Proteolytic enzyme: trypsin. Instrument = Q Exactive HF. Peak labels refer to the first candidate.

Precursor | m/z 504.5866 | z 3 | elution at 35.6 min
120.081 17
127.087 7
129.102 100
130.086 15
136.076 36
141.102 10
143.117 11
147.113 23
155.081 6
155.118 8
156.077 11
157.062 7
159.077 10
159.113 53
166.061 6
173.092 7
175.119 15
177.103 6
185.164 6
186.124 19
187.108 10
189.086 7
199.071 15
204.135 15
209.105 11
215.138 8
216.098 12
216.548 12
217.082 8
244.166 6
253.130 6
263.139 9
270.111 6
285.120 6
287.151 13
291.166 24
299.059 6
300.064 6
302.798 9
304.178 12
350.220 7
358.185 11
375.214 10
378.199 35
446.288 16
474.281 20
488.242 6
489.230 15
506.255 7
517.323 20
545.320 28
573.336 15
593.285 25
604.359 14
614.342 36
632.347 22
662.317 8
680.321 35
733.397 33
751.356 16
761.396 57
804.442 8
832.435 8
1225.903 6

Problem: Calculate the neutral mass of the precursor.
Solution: The calculation (m/z − 1.00728) × 3 returns 1510.738 Da.

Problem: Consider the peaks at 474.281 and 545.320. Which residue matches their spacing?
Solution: They sit 71.039 apart, and that matches alanine (A) (residue mass 71.037).

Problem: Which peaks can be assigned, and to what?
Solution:
  147.11 y1
  204.14 y2
  291.17 y3
  378.20 y4
  506.26 y5
  593.29 y6
  680.32 y7
  751.36 y8
  304.18 b2
  375.21 b3
  474.28 b4
  545.32 b5
  632.35 b6
  761.40 b7
  832.44 b8
  129.10 y1-H2O
  130.09 y1-NH3
  186.12 y2-H2O
  187.11 y2-NH3
  488.24 y5-H2O
  489.23 y5-NH3
  662.32 y7-H2O
  287.15 b2-NH3
  358.19 b3-NH3
  614.34 b6-H2O
  446.29 a4
  517.32 a5
  604.36 a6
  733.40 a7
  159.08 int(AS)
  189.09 int(SE-CO)
  199.07 int(SE-H2O)
  216.10 int(SQ)
  217.08 int(SE)
  120.08 imm F

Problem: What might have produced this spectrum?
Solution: FRAVASEASSQSSGK, probability 99%

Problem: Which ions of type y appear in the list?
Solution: y1, y2, y3, y4, y5, y6, y7 and y8.

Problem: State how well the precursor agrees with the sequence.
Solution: theoretical_mz=504.5865; error=+0.3 ppm.

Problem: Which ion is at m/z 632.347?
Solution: It is b6 at m/z 632.347: the first 6 residues (FRAVAS), charge 1+.

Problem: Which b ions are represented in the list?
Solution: b2, b3, b4, b5, b6, b7 and b8.